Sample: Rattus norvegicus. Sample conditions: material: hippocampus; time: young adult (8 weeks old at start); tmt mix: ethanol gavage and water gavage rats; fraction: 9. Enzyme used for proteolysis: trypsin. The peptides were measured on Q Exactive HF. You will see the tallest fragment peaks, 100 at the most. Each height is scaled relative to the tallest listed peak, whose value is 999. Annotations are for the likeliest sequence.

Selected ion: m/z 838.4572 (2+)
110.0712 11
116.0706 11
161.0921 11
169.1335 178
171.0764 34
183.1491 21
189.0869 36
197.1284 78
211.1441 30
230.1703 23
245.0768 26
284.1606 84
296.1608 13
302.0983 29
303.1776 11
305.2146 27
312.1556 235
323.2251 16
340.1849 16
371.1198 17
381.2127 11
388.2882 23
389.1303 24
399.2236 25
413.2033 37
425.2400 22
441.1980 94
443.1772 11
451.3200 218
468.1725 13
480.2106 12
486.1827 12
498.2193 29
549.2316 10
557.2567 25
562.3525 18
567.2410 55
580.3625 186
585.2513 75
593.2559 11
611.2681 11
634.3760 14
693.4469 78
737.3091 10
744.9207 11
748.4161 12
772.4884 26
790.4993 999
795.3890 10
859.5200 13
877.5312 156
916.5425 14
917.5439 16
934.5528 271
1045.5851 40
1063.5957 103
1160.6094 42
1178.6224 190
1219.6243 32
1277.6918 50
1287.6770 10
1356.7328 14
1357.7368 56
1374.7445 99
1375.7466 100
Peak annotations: 451.3200 y1 | 580.3625 y2 | 693.4469 y3 | 790.4993 y4 | 877.5312 y5 | 934.5528 y6 | 1063.5957 y7 | 1178.6224 y8 | 1277.6918 y9 | 1374.7445 y10 | 189.0869 b2 | 399.2236 b4 | 562.3525 y2-H2O | 772.4884 y4-H2O | 859.5200 y5-H2O | 916.5425 y6-H2O | 1045.5851 y7-H2O | 1160.6094 y8-H2O | 1356.7328 y10-H2O | 171.0764 b2-H2O | 284.1606 b3-H2O | 381.2127 b4-H2O | 161.0921 a2 | 169.1335 int(PV-CO) | 183.1491 int(LP-CO) | 197.1284 int(PV) | 211.1441 int(LP) | 245.0768 int(DE) | 302.0983 int(DEG) | 312.1556 int(PVD) | 340.1849 int(PLE) | 389.1303 int(DEGS) | 425.2400 int(LPVD) | 441.1980 int(PVDE) | 498.2193 int(PVDEG) | 585.2513 int(PVDEGS) | 305.2146 tag ion | 917.5439 y6-H2O M+1 | 1375.7466 y10 M+1
Proposed sequence: STLPVDEGSPLEK[+304.2071] [0.99]
Modifications: a TMTpro tag on K13
Theoretical neutral mass: 1674.9001 Da
Share of listed intensity explained: 89%
From protein: Microtubule-associated protein 4 (Map4, Q5M7W5)
Residues: 610-622
Organism: Rattus norvegicus
Stretches of unproven order: S1-T2